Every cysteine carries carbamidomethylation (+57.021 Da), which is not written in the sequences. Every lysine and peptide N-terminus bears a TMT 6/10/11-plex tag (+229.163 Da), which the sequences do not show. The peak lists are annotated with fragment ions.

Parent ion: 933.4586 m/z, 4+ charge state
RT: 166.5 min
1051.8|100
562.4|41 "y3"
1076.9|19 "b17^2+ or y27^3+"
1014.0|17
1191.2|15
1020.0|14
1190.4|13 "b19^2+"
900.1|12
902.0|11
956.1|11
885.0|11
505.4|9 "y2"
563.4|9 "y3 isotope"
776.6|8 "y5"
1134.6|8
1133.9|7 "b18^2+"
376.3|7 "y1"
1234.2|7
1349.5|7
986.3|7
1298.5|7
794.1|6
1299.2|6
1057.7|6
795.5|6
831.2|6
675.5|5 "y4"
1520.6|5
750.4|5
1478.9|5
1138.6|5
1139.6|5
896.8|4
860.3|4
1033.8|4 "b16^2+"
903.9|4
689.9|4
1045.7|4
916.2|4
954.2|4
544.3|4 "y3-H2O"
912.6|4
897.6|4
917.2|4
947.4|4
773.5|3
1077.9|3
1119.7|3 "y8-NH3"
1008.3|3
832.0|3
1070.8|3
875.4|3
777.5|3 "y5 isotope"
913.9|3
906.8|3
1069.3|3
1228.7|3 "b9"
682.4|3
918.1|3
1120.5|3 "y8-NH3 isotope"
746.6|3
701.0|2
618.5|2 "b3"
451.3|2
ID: CNNPGEIDVPSHELNCSLLSETCVTIGEK, probability 99%
PTMs: only the fixed ones | Molecular formula: C150[13C]8H258N40[15N]2O55S3 | Calculated mass: 3729.8054 Da | Precursor mass error: -0.0 ppm | Cleavages seen: 10 of 28 | Protein match: PHD finger protein 3 (PHF3, Q92576) | Location: 240-268 | Taxon: Homo sapiens

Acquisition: Derived from Homo sapiens. The sample: run type: fraction series; strain: Jurkat; material: cells; health: T-cell acute lymphoblastic leukemia cell line; time: 4 hours; tmt channels: vehicle (DMSO) x3, ALV1 1 µM, ALV2 1 µM; fraction: 21. The protease used was trypsin. For these measurements the instrument was Orbitrap Fusion Lumos and fragmentation was done by CID. MS2 resolution: low (0.5 m/z tolerance).